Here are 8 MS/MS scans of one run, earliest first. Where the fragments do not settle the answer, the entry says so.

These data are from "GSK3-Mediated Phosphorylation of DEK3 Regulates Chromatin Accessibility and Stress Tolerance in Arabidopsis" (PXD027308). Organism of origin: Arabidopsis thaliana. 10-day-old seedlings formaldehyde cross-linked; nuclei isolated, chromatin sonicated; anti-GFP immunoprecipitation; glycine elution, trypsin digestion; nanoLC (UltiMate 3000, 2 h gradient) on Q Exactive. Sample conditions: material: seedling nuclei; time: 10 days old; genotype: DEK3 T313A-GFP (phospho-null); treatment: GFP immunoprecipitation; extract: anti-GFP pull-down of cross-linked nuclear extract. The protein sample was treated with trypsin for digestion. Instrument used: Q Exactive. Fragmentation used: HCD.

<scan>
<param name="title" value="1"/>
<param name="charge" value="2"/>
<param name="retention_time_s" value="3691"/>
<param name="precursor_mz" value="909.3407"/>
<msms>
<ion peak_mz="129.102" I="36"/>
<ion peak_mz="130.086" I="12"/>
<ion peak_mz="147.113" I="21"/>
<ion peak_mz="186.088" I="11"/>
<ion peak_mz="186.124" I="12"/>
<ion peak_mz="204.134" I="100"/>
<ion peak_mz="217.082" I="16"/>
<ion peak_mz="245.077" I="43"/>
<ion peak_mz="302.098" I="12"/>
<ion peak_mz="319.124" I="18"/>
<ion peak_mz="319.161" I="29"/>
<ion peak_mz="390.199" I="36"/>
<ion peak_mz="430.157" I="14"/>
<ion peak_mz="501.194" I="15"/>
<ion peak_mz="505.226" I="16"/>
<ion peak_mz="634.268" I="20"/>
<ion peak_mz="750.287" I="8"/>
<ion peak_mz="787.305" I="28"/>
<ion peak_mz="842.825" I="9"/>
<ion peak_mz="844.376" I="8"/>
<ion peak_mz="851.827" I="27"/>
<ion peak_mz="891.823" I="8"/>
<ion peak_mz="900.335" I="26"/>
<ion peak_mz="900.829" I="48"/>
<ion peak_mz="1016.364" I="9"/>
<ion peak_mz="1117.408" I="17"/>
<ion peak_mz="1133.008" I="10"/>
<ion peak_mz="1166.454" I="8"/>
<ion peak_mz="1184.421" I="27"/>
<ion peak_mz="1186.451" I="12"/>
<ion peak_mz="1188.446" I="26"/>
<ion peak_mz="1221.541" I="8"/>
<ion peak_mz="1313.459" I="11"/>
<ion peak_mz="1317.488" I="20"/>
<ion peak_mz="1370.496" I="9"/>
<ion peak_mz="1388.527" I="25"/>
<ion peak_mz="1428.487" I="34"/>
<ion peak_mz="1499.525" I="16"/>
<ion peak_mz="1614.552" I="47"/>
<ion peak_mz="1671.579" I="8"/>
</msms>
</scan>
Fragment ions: no ion series assigned
First choice: unknown

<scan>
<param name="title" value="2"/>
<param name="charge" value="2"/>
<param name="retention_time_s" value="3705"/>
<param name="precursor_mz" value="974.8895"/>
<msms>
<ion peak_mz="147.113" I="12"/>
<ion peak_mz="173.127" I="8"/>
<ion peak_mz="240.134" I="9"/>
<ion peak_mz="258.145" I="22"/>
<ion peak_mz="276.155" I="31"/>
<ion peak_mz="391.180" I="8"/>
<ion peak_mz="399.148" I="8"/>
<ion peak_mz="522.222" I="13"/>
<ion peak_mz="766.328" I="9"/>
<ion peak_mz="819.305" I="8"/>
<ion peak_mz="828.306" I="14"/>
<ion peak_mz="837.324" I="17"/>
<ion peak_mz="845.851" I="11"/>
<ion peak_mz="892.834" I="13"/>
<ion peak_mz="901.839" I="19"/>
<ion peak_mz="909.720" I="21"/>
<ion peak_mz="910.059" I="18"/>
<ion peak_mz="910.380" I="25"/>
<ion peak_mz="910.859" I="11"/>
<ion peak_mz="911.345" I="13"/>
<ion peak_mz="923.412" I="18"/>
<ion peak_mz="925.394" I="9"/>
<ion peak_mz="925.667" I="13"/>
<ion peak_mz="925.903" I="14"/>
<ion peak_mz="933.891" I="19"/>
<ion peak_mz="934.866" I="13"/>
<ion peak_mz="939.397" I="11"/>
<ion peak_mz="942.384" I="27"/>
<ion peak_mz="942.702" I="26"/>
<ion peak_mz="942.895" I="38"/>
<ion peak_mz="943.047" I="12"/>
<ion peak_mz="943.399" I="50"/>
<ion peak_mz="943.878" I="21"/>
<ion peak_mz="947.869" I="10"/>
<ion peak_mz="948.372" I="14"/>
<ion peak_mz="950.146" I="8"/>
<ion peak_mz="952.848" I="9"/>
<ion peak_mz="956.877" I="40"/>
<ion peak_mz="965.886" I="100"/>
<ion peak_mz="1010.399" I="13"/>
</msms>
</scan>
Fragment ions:
- 147.113: y1
- 276.155: y2
- 391.180: y3
- 522.222: y4
- 923.412: y8
- 845.851: y15^2
- 910.380: y16^2
- 911.345: b8
- 837.324: b15^2
- 901.839: b16^2
- 258.145: y2-H2O
- 399.148: b4-H2O
- 828.306: b15-H2O^2
- 892.834: b16-H2O^2
- 965.886: precursor-H2O^2
First choice: EEGTLVDEDKGTDMDEK + a potassium ion in place of a proton (+37.956 Da) (site open), probability 0.90

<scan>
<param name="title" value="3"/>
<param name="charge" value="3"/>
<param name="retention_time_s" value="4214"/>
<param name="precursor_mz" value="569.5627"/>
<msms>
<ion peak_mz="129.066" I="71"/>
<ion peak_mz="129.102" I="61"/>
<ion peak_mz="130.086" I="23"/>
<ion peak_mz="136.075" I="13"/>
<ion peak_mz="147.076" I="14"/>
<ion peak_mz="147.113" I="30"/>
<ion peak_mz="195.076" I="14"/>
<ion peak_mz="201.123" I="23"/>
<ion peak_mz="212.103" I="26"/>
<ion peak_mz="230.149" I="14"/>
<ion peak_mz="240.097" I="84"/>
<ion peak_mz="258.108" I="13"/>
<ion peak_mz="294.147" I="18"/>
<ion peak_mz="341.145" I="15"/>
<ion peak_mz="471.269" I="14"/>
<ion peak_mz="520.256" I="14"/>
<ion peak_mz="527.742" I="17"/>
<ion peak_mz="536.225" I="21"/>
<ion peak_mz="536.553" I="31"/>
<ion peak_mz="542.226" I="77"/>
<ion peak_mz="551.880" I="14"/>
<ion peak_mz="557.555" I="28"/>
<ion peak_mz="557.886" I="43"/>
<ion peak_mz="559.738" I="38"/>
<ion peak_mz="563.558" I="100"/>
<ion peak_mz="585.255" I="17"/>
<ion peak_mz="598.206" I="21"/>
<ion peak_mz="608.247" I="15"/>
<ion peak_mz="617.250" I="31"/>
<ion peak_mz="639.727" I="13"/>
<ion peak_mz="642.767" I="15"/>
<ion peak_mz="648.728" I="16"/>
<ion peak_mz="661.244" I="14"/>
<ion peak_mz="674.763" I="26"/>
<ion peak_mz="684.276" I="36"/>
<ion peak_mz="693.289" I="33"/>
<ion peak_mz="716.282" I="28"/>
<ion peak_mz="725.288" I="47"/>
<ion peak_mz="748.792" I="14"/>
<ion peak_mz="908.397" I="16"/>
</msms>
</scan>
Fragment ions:
- 147.113: y1
- 294.147: y2
- 559.738: y10^2
- 617.250: y11^2
- 674.763: y12^2
- 725.288: y13^2
- 258.108: b2
- 129.102: y1-H2O
- 130.086: y1-NH3
- 230.149: y2-CH4SO
- 527.742: y10-CH4SO^2
- 585.255: y11-CH4SO^2
- 608.247: y11-H2O^2
- 642.767: y12-CH4SO^2
- 693.289: y13-CH4SO^2
- 716.282: y13-H2O^2
- 240.097: b2-H2O
- 341.145: b3-H2O
- 563.558: precursor-H2O^3
- 201.123: internal-TV
First choice: EQTDDGVSVEDTVM(ox)K plus a calcium ion in place of two protons (+37.947 Da), site not determined, probability 0.40 / other, probability 0.60

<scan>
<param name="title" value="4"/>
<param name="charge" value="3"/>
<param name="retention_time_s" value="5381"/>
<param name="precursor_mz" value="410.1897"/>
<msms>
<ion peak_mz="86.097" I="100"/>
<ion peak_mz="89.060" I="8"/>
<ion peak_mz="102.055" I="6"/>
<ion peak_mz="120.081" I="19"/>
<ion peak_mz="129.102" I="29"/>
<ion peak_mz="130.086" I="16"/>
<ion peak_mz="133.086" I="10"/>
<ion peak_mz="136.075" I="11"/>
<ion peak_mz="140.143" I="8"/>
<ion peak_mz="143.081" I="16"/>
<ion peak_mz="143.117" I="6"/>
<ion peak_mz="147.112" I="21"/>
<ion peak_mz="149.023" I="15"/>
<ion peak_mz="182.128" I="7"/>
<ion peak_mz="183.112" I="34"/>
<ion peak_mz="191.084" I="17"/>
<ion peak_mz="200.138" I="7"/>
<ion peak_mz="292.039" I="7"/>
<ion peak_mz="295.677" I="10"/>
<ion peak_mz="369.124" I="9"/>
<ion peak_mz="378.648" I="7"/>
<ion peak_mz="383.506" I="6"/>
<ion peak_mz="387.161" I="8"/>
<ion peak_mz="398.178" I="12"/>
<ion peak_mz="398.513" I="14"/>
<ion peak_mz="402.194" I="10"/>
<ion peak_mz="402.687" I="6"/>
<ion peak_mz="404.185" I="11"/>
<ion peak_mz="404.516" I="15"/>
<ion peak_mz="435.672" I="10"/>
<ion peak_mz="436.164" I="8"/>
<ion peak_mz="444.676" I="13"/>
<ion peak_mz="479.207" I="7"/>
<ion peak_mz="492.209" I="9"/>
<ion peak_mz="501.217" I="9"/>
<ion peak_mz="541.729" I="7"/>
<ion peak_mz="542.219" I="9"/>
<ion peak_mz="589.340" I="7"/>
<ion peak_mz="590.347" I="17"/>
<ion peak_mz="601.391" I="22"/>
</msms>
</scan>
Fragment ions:
- 147.112: y1
- 387.161: y6^2
- 444.676: y7^2
- 501.217: y8^2
- 129.102: y1-H2O
- 130.086: y1-NH3
- 378.648: y6-NH3^2
- 435.672: y7-H2O^2
- 436.164: y7-NH3^2
- 492.209: y8-H2O^2
- 200.138: a2
- 404.185: precursor-H2O^3
- 404.516: precursor-NH3^3
- 86.097: L/I immonium
First choice: QVLDNLTMEK + a calcium ion in place of two protons (+37.947 Da) (site open), probability 0.40 / other, probability 0.60

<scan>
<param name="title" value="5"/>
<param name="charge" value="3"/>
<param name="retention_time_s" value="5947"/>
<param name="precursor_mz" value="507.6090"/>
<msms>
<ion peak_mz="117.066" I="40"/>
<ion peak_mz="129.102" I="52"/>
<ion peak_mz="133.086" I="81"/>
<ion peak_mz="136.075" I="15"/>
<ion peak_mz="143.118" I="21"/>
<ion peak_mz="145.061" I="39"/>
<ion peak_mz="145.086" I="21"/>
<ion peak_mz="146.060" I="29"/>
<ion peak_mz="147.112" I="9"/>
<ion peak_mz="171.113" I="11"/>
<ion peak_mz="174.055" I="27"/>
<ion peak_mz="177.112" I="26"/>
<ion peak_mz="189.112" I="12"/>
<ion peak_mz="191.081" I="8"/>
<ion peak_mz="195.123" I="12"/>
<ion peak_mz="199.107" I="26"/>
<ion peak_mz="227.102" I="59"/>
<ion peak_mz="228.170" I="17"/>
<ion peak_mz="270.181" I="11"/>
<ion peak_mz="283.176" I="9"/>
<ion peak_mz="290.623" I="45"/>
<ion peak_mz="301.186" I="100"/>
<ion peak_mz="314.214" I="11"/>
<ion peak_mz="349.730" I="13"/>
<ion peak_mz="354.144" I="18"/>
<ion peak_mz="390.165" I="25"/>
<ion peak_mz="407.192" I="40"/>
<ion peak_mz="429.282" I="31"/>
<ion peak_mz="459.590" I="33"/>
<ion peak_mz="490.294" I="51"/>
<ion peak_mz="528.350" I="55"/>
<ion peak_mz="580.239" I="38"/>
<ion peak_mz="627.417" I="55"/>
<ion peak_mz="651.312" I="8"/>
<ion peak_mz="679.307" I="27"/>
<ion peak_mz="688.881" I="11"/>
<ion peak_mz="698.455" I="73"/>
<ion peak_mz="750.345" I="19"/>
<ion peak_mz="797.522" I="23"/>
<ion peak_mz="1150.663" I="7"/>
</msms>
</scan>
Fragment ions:
- 147.112: y1
- 301.186: y3
- 429.282: y4
- 528.350: y5
- 627.417: y6
- 314.214: y6^2
- 698.455: y7
- 349.730: y7^2
- 797.522: y8
- 1150.663: y10
- 688.881: y12^2
- 459.590: y12^3
- 145.061: b2
- 129.102: y1-H2O
- 283.176: y3-H2O
- 117.066: a2
- 143.118: internal-VA-CO
- 171.113: internal-VA
- 199.107: internal-PE-CO
- 227.102: internal-PE
- 228.170: internal-VK
- 270.181: internal-VAV
- 354.144: internal-YW(kyn)
- 390.165: internal-PEY
- 580.239: internal-PEYW(kyn)
- 679.307: internal-PEYW(kyn)V
- 750.345: internal-PEYW(kyn)VA
- 136.075: Y immonium
First choice: GSPEYW(kyn)VAVVKPGK, probability 0.85 / other, probability 0.15
Elemental formula: C71H109N17O20; Monoisotopic mass: 1519.8035 Da; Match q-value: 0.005

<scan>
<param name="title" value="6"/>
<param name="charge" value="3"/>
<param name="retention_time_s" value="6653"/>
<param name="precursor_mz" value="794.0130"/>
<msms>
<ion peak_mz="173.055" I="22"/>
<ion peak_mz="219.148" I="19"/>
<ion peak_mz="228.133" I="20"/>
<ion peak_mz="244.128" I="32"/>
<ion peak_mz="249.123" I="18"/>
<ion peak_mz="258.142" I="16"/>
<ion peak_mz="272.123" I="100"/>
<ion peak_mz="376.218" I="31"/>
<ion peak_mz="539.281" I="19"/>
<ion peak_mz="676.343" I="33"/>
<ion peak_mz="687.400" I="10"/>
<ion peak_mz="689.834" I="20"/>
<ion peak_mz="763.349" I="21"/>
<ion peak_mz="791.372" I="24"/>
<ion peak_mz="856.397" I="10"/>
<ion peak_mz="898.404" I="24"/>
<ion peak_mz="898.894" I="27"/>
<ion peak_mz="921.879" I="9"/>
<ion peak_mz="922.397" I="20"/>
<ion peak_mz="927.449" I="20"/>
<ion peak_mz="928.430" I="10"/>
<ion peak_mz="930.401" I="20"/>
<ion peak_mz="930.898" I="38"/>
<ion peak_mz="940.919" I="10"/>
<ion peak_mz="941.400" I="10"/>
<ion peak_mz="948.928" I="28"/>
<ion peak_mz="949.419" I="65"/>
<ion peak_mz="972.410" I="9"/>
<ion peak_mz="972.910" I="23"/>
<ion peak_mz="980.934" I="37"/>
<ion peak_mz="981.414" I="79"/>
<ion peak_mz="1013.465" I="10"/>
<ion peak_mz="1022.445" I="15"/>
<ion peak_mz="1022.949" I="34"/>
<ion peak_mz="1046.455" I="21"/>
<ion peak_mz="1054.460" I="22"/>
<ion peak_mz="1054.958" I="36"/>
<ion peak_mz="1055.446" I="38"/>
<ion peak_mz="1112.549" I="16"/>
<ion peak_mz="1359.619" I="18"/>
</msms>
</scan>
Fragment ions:
- 376.218: y3
- 539.281: y4
- 676.343: y5
- 791.372: y6
- 928.430: y7
- 1112.549: y9
- 689.834: y11^2
- 763.349: y12^2
- 856.397: y14^2
- 930.898: y15^2
- 981.414: y16^2
- 1054.958: y17^2
- 173.055: b2
- 272.123: b3
- 258.142: y2-NH3
- 898.894: y15-CH4SO^2
- 921.879: y15-H2O^2
- 922.397: y15-NH3^2
- 949.419: y16-CH4SO^2
- 972.410: y16-H2O^2
- 972.910: y16-NH3^2
- 1022.949: y17-CH4SO^2
- 1046.455: y17-NH3^2
- 244.128: a3
- 249.123: internal-FT
First choice: GDVFTC[+45.9877]SVM[+15.9949]HEALHN[+0.9840]HYTQK, probability 0.90

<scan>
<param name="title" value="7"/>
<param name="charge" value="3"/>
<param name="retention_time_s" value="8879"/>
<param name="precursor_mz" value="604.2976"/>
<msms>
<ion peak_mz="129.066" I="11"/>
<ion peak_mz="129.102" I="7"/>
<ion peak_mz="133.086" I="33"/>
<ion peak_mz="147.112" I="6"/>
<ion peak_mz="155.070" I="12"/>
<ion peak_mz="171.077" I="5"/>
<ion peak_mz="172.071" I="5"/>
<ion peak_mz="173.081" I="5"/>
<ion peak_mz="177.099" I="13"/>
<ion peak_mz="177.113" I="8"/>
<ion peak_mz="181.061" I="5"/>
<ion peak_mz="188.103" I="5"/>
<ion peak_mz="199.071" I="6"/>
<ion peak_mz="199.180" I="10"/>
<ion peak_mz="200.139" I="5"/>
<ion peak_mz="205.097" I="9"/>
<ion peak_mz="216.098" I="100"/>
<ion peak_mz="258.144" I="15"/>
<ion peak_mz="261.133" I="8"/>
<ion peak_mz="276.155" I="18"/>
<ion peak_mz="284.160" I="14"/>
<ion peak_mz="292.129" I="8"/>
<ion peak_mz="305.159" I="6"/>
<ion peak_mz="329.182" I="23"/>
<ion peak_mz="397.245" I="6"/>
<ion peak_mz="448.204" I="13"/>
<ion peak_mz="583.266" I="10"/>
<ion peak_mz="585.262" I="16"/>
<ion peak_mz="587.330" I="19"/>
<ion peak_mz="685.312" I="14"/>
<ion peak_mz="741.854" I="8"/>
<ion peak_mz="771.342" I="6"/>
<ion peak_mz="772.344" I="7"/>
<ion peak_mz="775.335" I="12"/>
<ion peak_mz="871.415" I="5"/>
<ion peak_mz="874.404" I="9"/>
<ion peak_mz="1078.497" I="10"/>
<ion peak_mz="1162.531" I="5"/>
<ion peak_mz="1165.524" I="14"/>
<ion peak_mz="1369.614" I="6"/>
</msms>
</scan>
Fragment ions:
- 147.112: y1
- 276.155: y2
- 448.204: y4
- 585.262: y5
- 775.335: y6
- 874.404: y7
- 1078.497: y9
- 1165.524: y10
- 583.266: y10^2
- 1369.614: y12
- 685.312: y12^2
- 741.854: y13^2
- 216.098: b2
- 329.182: b3
- 129.102: y1-H2O
- 258.144: y2-H2O
- 199.071: b2-NH3
- 188.103: a2
- 205.097: internal-GF
- 292.129: internal-GFS
First choice: TNILGFSGFVW(kyn)HGDEK, probability 0.90
Elemental formula: C83H119N21O25; Monoisotopic mass: 1809.8686 Da; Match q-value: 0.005

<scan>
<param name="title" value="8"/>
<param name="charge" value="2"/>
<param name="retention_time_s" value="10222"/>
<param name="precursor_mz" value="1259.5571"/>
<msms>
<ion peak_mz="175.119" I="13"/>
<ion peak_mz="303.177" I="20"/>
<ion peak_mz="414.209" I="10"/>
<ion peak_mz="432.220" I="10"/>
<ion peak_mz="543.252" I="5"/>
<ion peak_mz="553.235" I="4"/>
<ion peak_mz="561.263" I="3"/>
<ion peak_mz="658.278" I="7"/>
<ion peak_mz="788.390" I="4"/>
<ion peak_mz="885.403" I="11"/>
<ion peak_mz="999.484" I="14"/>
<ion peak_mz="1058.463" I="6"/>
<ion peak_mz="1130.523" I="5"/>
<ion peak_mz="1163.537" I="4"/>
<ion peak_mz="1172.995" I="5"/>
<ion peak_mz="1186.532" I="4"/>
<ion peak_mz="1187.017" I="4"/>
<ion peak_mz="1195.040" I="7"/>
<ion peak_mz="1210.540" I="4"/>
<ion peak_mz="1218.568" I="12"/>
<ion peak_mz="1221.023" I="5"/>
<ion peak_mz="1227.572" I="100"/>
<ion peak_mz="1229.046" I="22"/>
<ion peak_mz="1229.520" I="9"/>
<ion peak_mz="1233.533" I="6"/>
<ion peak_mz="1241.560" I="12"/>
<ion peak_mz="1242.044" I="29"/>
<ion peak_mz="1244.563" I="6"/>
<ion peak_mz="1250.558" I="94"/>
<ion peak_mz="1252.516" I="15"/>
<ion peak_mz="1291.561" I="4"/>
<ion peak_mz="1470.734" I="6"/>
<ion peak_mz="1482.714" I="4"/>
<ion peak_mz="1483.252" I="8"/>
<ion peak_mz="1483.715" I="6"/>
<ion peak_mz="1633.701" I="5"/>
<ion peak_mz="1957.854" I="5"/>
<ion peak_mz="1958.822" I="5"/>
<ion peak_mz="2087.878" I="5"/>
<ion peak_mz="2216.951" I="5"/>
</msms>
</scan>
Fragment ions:
- 175.119: y1
- 303.177: y2
- 432.220: y3
- 561.263: y4
- 788.390: y6
- 999.484: y8
- 1130.523: y9
- 1244.563: y10
- 1470.734: y12
- 1195.040: y19^2
- 1957.854: b16
- 414.209: y3-H2O
- 543.252: y4-H2O
- 658.278: y5-NH3
- 885.403: y7-NH3
- 1058.463: y17-NH3^2
- 1186.532: y19-NH3^2
- 553.235: b5-H2O
- 1250.558: precursor-H2O^2
First choice: EQQNAFYEILNMPNLNEEQR plus a potassium ion in place of a proton (+37.956 Da), site not determined, probability 0.90